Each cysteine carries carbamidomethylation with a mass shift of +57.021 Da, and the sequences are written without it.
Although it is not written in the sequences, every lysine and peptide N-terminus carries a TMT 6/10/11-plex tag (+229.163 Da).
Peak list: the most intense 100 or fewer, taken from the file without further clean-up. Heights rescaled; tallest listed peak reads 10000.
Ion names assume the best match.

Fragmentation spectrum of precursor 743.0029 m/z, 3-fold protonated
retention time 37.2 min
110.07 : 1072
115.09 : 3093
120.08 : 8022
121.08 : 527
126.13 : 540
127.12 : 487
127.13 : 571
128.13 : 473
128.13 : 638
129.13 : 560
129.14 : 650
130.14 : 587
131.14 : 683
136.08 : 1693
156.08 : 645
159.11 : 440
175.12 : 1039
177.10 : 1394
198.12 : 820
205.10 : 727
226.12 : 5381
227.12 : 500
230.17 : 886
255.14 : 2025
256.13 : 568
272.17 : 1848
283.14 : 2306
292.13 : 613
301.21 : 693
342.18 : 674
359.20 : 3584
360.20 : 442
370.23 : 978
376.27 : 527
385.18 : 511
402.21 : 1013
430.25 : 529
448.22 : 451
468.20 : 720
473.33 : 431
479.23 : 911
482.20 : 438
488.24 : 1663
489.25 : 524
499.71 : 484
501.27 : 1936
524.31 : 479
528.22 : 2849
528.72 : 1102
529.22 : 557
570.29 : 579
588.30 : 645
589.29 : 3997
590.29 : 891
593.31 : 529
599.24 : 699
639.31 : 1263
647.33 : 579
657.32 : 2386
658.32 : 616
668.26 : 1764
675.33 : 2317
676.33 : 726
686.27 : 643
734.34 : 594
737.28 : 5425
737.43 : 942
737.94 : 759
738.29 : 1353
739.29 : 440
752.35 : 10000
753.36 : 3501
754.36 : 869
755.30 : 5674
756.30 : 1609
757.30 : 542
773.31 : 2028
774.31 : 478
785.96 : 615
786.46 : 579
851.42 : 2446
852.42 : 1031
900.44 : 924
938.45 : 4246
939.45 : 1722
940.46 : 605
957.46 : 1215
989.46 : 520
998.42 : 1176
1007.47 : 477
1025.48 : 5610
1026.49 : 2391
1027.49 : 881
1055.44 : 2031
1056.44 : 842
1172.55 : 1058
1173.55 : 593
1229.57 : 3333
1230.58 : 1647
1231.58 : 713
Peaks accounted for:
Imm-F	120.08
Imm-F 13C	121.08
tag reporter	126.13
tag reporter	127.12
tag reporter	127.13
tag reporter	128.13
tag reporter	128.13
tag reporter	129.13
tag reporter	129.14
tag reporter	130.14
tag reporter	131.14
Imm-Y	136.08
y1	175.12
internal GF-28	177.10
internal PQ-28	198.12
internal GF	205.10
internal PQ	226.12
internal PQ 13C	227.12
whole tag	230.17
y2-17	255.14
y2	272.17
internal PQG	283.14
internal GFS	292.13
b1	301.21
y3-17	342.18
y3	359.20
y3 13C	360.20
b2-98	370.23
b2	468.20
y4	488.24
y4 13C	489.25
b3-98	501.27
b4-98	588.30
y5	589.29
y5 13C	590.29
b3	599.24
b4-18	668.26
b5-98	675.33
b5-98 13C	676.33
b4	686.27
y6-18	734.34
y6	752.35
y6 13C	753.36
y6 13C2	754.36
b5-18	755.30
b5-18 13C	756.30
b5-18 13C2	757.30
b5	773.31
b5 13C	774.31
y7	851.42
y7 13C	852.42
b7-98	900.44
y8	938.45
y8 13C	939.45
y8 13C2	940.46
b8-98	957.46
b7	998.42
y9-18	1007.47
y9	1025.48
y9 13C	1026.49
y9 13C2	1027.49
b8	1055.44
b8 13C	1056.44
y10	1172.55
y10 13C	1173.55
y11	1229.57
y11 13C	1230.58
y11 13C2	1231.58
Assignment: AS(+79.97)MSSPQGFSSVYTESPR
Match probability: 0.99
Calculated monoisotopic mass: 2225.9867 Da
Precursor mass error: +0.1 ppm
Bonds covered: 16 of 17
Protein match: Heat shock protein beta-8 (hspb8, Q6PFS1)
Residues: 74-91

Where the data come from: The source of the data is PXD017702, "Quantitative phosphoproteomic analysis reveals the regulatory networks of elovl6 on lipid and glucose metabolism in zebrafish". The sample was sourced from Danio rerio. The study asks how loss of the fatty acid elongase elovl6 rewires lipid and glucose metabolism in zebrafish liver. Livers of wild-type and elovl6 knockout fish (three fish pooled per sample, three samples per genotype) were analysed by transcriptomics, TMT proteomics and TMT phosphoproteomics. These runs are high-pH fractions of one TMT-labelled, phosphopeptide-enriched pool holding both genotypes. The sample: material: liver; extract: IMAC phosphopeptide enrichment; tmt mix: wild type and elovl6 knockout livers. Digest: trypsin. MS2 spectra: HCD, acquired on Q Exactive Plus.